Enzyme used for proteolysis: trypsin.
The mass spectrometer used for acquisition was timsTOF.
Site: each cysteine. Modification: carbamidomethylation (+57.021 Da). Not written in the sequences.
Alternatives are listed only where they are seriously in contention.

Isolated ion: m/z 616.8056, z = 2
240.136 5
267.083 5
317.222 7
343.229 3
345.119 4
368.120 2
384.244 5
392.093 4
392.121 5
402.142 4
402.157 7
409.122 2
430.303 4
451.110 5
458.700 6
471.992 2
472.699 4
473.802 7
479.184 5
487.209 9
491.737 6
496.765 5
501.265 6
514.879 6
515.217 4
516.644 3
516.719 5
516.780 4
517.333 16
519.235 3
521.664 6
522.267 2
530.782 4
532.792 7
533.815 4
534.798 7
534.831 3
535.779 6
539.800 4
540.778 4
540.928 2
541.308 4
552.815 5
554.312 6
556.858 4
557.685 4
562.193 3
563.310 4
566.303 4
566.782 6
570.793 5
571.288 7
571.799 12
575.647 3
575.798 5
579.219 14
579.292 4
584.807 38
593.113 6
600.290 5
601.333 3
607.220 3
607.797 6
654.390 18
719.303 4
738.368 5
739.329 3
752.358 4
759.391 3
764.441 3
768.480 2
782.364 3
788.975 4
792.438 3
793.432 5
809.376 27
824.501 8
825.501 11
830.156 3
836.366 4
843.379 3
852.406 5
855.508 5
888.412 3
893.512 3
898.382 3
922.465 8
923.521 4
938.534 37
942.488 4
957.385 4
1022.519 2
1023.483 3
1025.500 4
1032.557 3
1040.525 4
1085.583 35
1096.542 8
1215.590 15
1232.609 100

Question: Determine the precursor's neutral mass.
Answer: 1231.597 Da, obtained as 2 × (m/z − 1.00728).

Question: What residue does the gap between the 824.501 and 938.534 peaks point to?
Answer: The peaks are 114.033 apart, matching asparagine (N) with residue mass 114.043.

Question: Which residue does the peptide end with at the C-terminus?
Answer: The residue is lysine (K).

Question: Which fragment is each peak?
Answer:
317.222 y3 +GLK
430.303 y4 +L
517.333 y5 +S
654.390 y6 +H
384.244 y7²⁺ +L
824.501 y8 +G
938.534 y9 +N
1085.583 y10 +M[Oxidation]
409.122 b3 +M[Oxidation]M[Oxidation]N
579.219 b5 +GL
402.157 b7²⁺ +HS
458.700 b8²⁺ +L
487.209 b9²⁺ +G
345.119 b3-CH4SO
392.093 b3-NH3
402.142 b4-CH4SO
562.193 b5-NH3
852.406 b8-CH4SO
898.382 b8-H2O
267.083 a2
584.807 parent-CH4SO²⁺
607.797 parent-H2O²⁺
1232.609 parent

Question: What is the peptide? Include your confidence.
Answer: M[Oxidation]M[Oxidation]NGLHSLGLK, 99%

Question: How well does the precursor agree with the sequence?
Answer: Calculated m/z 616.8099 implies an error of -7.0 ppm.

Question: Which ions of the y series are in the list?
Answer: y3, y4, y5, y6, y7, y8, y9 and y10.